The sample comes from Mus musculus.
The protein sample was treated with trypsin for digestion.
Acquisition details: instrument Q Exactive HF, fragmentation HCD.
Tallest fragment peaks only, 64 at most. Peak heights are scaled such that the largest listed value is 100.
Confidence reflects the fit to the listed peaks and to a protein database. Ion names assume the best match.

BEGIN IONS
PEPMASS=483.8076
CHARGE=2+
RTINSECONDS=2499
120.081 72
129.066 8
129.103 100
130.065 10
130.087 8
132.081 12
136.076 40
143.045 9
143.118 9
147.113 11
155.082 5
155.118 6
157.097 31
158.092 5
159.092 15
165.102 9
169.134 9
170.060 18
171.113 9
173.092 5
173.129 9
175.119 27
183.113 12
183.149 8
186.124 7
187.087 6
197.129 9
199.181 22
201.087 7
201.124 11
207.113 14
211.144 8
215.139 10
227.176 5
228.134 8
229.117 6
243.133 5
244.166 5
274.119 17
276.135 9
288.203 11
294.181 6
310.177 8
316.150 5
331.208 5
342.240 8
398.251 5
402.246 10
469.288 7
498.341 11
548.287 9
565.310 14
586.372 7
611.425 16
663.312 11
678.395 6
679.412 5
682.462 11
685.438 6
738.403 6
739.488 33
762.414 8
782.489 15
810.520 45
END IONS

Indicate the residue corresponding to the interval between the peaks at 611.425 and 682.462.
The match is alanine (A): gap 71.037, residue mass 71.037.

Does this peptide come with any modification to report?
Nope.

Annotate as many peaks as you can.
y3 = 342.240 | y4 = 498.341 | y5 = 611.425 | y6 = 682.462 | y7 = 739.488 | y8 = 810.520 | b2 = 157.097 | b3 = 228.134 | y2-H2O = 227.176 | a2 = 129.103 | GALR internal = 398.251

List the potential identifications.
GVAGALRPLL - confident

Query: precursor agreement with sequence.
The computed m/z is 483.8084; the error is therefore -1.6 ppm.

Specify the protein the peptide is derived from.
Cytochrome b-c1 complex subunit Rieske, mitochondrial (Uqcrfs1, Q9CR68), residues 21 to 30.

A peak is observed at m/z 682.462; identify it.
Identity of m/z 682.462: y6 - the last 6 residues (ALRPLL), charge 1+.

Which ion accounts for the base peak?
m/z 129.103 is assigned as a2, that is, the first 2 residues (GV), charge 1+, minus CO.